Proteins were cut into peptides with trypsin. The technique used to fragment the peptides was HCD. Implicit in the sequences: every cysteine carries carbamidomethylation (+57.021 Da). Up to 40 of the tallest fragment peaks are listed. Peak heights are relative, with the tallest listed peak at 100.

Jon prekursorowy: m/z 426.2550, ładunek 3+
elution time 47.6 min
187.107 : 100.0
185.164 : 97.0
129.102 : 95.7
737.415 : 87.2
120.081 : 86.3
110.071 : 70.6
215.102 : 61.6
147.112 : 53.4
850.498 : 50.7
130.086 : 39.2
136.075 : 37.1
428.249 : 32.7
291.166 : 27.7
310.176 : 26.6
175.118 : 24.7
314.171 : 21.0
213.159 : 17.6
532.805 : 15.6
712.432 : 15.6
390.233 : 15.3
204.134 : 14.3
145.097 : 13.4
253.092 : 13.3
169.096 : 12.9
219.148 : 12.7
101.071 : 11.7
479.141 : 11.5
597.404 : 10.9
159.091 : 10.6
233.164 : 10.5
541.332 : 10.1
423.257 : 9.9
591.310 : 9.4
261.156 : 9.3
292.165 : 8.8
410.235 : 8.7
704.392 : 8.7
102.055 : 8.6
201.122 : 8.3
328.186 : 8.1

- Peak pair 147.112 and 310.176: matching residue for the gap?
  The match is tyrosine (Y): gap 163.064, residue mass 163.063.

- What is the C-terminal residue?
  Lysine, written K.

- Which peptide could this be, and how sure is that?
  IVDVIGEKIYK
Est. probability: 99%
Alternatives: none

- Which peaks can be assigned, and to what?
  102.06	immonium E
129.10	y1-H2O
130.09	y1-NH3
136.08	immonium Y
147.11	y1
185.16	a2
213.16	b2
292.17	y2-H2O
310.18	y2
314.17	VDV internal
328.19	b3
423.26	y3
428.25	IGEK internal
532.81	y9^2
737.42	y6
850.50	y7

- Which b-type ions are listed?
  b2 and b3.

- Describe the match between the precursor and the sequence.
  The expected m/z is 426.2552, making the error -0.5 ppm.